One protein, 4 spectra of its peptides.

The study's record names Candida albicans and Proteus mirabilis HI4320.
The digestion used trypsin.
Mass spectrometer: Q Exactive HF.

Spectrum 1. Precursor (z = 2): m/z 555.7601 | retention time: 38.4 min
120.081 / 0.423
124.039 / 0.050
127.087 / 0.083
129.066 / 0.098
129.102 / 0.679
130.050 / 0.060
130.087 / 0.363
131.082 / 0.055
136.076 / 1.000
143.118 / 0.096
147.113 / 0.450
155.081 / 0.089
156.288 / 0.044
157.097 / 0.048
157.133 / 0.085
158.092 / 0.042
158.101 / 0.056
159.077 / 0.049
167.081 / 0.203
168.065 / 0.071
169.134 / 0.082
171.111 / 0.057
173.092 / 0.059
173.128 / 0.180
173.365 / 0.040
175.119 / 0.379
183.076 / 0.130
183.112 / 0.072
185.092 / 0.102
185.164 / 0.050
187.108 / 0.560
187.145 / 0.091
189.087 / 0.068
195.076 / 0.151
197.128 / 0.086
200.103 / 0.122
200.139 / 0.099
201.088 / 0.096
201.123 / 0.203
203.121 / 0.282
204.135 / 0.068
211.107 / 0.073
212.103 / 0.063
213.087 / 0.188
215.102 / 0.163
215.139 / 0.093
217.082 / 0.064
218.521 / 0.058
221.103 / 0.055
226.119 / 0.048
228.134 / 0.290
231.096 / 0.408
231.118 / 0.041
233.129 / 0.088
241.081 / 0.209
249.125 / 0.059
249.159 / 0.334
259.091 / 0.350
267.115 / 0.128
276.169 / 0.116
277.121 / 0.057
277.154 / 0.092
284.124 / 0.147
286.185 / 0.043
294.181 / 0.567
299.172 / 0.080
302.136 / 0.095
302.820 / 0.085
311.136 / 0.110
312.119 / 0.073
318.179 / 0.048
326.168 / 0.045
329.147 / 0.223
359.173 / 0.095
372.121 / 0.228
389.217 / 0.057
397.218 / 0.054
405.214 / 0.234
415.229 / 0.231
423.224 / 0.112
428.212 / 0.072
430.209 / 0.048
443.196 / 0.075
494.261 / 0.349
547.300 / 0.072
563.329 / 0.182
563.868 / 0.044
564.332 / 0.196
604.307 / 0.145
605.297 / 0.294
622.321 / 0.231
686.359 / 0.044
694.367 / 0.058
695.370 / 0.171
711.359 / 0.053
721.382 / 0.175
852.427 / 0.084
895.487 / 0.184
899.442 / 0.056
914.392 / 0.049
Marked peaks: immonium F = 120.081, y1-H2O = 129.102, y1-NH3 = 130.087, y1 = 147.113, a2 = 231.096, b2-H2O = 241.081, b2 = 259.091, y2-H2O = 276.169, y2-NH3 = 277.154, y2 = 294.181, int. VQA = 299.172, int. QAE-H2O = 311.136, int. QAE = 329.147, int. MVQ = 359.173, b3-H2O = 372.121, y3-H2O = 405.214, y3 = 423.224, int. VQAE = 428.212, int. MVQA = 430.209, y4 = 494.261, y5-H2O = 604.307, y5-NH3 = 605.297, y5 = 622.321, y6 = 721.382, y7 = 852.427
Putative peptide: EEMVQAEFK (prob. 99%)

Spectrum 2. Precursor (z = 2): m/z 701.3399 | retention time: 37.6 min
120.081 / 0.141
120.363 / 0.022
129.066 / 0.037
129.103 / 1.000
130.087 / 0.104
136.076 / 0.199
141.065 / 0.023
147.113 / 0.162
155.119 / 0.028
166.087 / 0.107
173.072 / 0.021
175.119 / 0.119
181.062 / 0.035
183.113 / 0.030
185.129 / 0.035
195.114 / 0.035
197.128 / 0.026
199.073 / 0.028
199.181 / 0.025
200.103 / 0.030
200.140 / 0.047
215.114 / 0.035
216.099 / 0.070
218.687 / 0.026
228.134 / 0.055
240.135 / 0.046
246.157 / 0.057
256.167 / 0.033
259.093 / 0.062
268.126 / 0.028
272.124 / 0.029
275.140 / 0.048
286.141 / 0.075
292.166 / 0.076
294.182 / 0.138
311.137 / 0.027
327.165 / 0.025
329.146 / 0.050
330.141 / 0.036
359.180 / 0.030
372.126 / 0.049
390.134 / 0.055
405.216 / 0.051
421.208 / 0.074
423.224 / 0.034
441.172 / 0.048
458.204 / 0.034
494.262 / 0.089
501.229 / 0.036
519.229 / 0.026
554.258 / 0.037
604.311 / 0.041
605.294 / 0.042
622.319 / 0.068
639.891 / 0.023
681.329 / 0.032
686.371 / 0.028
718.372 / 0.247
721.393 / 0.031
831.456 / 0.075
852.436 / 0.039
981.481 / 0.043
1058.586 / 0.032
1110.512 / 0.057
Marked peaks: immonium F = 120.081, y1-H2O = 129.103, y1-NH3 = 130.087, immonium Y = 136.076, y1 = 147.113, b2-NH3 = 275.140, b2 = 292.166, y2 = 294.182, int. QAE-H2O = 311.137, int. QAE = 329.146, int. EEM-H2O = 372.126, int. EEM = 390.134, y3-H2O = 405.216, b3 = 421.208, y3 = 423.224, y4 = 494.262, y5-H2O = 604.311, y5-NH3 = 605.294, y5 = 622.319, y6 = 721.393, y7 = 852.436, y8 = 981.481, y9 = 1110.512
Putative peptide: YKEEMVQAEFK (prob. 99%)

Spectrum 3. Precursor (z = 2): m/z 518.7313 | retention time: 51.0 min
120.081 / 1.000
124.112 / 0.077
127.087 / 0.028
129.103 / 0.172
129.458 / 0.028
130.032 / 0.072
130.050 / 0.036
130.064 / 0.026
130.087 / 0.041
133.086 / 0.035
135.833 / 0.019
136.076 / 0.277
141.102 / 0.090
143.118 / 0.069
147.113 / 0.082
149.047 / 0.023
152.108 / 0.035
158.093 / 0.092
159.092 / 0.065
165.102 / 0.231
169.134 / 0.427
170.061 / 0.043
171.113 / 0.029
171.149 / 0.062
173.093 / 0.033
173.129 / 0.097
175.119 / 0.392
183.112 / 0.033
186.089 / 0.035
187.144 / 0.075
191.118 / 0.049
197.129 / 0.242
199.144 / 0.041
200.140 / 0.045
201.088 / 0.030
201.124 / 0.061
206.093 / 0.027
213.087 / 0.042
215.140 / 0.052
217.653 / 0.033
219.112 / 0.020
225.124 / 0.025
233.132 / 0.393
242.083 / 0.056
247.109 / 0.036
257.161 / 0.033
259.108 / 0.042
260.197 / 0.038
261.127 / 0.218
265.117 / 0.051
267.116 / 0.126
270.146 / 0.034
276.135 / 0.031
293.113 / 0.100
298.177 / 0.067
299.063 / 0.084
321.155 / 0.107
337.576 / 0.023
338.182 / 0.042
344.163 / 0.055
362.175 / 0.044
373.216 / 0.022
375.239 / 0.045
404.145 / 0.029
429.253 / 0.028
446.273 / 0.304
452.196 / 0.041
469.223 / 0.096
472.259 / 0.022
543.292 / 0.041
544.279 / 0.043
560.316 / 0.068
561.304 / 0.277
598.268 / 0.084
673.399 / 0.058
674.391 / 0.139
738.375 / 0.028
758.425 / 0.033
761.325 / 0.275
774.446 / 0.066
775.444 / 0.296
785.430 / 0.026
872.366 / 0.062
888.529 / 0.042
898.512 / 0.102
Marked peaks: immonium F = 120.081, immonium Y = 136.076, y1-NH3 = 158.093, y1 = 175.119, b2-NH3 = 259.108, b2 = 276.135, y2-NH3 = 321.155, y2 = 338.182, y3-NH3 = 452.196, y3 = 469.223, y4 = 598.268, y5 = 761.325, y6-NH3 = 872.366
Putative peptide: FQYEMYR (prob. 99%)
Further peaks fit a co-eluting peptide: M(ox)LTINATVR (2+, m/z 517.79): b2 = 261.127, b3 = 362.175, y4 = 446.273, y5 = 560.316, y6 = 673.399, y7 = 774.446

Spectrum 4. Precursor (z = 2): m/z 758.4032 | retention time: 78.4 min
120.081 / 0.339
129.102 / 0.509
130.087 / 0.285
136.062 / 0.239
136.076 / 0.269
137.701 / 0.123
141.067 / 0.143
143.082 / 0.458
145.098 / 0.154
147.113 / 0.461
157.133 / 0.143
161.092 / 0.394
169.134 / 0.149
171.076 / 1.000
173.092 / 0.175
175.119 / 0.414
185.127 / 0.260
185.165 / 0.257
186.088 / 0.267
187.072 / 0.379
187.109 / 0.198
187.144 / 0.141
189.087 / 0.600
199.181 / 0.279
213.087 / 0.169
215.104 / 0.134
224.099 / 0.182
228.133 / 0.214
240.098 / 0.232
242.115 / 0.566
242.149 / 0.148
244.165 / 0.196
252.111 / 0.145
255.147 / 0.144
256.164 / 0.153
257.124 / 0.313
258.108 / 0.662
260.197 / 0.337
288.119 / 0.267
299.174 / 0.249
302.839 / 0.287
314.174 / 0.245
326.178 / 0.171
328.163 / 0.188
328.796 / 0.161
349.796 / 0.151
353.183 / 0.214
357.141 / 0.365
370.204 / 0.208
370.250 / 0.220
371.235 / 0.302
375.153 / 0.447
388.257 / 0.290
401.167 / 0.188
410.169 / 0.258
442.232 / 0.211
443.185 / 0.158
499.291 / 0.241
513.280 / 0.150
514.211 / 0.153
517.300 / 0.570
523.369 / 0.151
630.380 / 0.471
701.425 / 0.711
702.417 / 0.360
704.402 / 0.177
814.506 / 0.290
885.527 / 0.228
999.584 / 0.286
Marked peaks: y1-H2O = 129.102, y1-NH3 = 130.087, int. AA = 143.082, int. TA-CO = 145.098, y1 = 147.113, int. AI-CO = 157.133, a2 = 161.092, b2-H2O = 171.076, int. TA = 173.092, int. AI = 185.127, int. AN = 186.088, int. AD = 187.072, b2 = 189.087, int. EQ-H2O = 240.098, b3-H2O = 242.115, int. QL = 242.149, int. AIA = 256.164, int. AAN = 257.124, int. EQ = 258.108, y2 = 260.197, int. TAD = 288.119, int. NAI = 299.174, int. ALE = 314.174, int. AANA = 328.163, b4-H2O = 357.141, y3-NH3 = 371.235, b4 = 375.153, y3 = 388.257, int. ALEQ = 442.232, y4-H2O = 499.291, y4 = 517.300, y5 = 630.380, y6 = 701.425, y7 = 814.506, y9 = 999.584
Putative peptide: STADAANAIALEQLK (prob. 99%)

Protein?
Conjugal transfer protein (pilX5, B1VJ48, Proteus mirabilis).

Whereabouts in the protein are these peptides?
STADAANAIALEQLK (184-198), FQYEMYR (204-210), YKEEMVQAEFK (219-229), EEMVQAEFK (221-229).

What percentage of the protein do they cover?
The protein has 254 residues and they cover 33 of them (13%).